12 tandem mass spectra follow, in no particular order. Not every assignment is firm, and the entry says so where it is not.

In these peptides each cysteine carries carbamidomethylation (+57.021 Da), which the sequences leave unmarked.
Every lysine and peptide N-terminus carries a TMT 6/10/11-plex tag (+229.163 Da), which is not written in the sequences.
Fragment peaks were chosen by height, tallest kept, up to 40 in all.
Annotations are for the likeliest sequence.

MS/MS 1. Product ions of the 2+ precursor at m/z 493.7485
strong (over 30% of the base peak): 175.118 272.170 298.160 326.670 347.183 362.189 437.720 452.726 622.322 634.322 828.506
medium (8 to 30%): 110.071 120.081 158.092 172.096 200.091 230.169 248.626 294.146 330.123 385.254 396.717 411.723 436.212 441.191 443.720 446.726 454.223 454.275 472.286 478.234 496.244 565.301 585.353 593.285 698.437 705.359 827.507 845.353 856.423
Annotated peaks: nothing assigned
Peptide matches: unassigned

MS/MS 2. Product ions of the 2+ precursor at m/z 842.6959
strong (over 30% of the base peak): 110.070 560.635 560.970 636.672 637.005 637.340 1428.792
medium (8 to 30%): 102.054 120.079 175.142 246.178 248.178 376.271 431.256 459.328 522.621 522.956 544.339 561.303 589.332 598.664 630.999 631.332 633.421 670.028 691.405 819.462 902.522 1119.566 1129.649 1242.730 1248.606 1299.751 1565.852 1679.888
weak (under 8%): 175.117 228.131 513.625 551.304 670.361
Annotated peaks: nothing assigned
Peptide matches: unidentified

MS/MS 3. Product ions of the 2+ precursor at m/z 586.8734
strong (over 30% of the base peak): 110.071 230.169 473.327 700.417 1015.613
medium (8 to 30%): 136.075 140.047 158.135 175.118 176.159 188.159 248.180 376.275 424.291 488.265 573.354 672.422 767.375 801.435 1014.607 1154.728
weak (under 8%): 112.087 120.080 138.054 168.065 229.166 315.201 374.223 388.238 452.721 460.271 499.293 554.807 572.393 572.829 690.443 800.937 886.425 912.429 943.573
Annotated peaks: 376.275 y1; 473.327 y2; 572.393 y3; 374.223 b2; 488.265 b3; 700.417 b5; 460.271 a3; 672.422 a5; 230.169 intact tag
Peptide matches:
1) SGNLVPK (confidence 60%)

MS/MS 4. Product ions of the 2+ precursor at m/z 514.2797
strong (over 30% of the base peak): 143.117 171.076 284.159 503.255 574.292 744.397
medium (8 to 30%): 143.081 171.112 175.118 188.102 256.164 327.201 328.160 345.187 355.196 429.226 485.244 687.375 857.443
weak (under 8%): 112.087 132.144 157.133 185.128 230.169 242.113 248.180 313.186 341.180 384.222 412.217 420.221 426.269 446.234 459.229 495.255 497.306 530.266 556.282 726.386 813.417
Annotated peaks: nothing assigned
Peptide matches: no reliable match

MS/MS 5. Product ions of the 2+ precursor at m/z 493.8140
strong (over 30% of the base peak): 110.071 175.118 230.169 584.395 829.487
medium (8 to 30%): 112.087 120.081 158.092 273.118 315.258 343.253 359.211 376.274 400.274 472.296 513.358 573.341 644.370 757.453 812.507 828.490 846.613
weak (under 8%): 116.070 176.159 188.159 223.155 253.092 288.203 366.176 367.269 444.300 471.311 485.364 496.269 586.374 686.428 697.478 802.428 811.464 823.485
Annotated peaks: 175.118 y1; 644.370 y6; 343.253 b1; 400.274 b2; 513.358 b3; 584.395 b4; 697.478 b5; 812.507 b6; 158.092 y1-NH3; 273.118 y2-NH3; 315.258 a1; 485.364 a3; 112.087 Imm-R-NH3; 230.169 intact tag
Peptide matches:
1) LGLALDR (confidence 85%)

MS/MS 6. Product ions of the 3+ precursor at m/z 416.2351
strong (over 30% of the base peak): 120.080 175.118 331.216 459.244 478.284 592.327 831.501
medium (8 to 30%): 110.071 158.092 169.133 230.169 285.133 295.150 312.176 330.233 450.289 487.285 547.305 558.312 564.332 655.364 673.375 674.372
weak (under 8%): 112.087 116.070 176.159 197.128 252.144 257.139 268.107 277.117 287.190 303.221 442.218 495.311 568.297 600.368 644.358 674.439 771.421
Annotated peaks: 175.118 y1; 312.176 y2; 459.244 y3; 558.312 y4; 655.364 y5; 257.139 y6 3+; 331.216 b1; 478.284 b2; 592.327 b3; 158.092 y1-NH3; 295.150 y2-NH3; 442.218 y3-NH3; 771.421 b5-NH3; 303.221 a1; 450.289 a2; 564.332 a3; 169.133 PV-CO internal; 197.128 PV internal; 285.133 FH internal; 110.071 Imm-H; 112.087 Imm-R-NH3; 120.080 Imm-F; 230.169 intact tag
Peptide matches:
1) TFNPVFHR (confidence 99%)

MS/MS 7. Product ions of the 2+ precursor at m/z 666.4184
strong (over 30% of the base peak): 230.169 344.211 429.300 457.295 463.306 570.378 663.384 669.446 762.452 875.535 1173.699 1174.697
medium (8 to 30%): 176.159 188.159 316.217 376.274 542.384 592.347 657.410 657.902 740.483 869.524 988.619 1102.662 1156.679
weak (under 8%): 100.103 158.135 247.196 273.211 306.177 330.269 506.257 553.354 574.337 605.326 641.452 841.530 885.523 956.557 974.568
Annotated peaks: nothing assigned
Peptide matches: no reliable match

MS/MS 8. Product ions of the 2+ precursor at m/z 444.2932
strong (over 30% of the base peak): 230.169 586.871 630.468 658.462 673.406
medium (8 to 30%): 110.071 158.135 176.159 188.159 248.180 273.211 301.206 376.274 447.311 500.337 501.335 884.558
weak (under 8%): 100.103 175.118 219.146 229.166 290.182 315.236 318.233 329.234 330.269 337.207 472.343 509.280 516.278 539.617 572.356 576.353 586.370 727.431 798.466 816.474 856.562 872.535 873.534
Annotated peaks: nothing assigned
Peptide matches: no reliable match

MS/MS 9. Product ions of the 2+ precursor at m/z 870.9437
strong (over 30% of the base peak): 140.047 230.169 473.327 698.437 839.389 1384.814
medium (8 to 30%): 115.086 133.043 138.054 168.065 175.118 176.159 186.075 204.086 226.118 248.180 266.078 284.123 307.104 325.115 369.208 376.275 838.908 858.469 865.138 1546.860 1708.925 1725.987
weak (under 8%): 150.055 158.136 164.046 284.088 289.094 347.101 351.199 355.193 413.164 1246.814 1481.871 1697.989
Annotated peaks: nothing assigned
Peptide matches: unidentified

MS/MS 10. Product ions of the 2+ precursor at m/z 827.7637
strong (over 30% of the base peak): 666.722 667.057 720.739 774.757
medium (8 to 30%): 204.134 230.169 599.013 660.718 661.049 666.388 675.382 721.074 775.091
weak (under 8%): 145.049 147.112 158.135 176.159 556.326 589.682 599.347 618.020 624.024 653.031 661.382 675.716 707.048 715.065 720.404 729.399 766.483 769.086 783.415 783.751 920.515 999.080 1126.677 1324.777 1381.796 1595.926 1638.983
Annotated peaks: nothing assigned
Peptide matches: unassigned

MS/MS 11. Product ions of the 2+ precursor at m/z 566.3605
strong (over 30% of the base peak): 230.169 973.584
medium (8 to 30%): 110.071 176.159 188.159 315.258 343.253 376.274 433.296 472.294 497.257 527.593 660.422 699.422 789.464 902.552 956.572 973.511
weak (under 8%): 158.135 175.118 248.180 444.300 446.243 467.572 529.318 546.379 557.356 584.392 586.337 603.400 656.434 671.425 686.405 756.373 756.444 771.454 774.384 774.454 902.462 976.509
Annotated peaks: 376.274 y1; 433.296 y2; 546.379 y3; 603.400 y4; 660.422 y5; 789.464 y6; 343.253 b1; 472.294 b2; 529.318 b3; 586.337 b4; 699.422 b5; 756.444 b6; 771.454 y6-H2O; 315.258 a1; 444.300 a2; 671.425 a5; 557.356 precursor-H2O 2+; 230.169 intact tag
Peptide matches:
1) LEGGLGK (confidence 95%)

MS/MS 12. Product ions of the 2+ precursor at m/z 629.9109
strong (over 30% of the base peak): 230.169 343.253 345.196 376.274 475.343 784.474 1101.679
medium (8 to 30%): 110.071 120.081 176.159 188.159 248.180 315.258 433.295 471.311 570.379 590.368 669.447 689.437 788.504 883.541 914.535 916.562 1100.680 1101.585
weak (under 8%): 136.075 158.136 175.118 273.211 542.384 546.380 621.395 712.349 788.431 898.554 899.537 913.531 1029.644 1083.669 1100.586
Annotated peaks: 376.274 y1; 475.343 y2; 590.368 y3; 689.437 y4; 788.504 y5; 916.562 y6; 343.253 b1; 471.311 b2; 570.379 b3; 669.447 b4; 784.474 b5; 883.541 b6; 898.554 y6-H2O; 899.537 y6-NH3; 315.258 a1; 542.384 a3; 621.395 precursor-NH3 2+; 230.169 intact tag
Peptide matches:
1) IQVVDVK (confidence 95%)

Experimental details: Biological source: Nematostella vectensis. The proteins had been digested by trypsin. Instrument used: Q Exactive.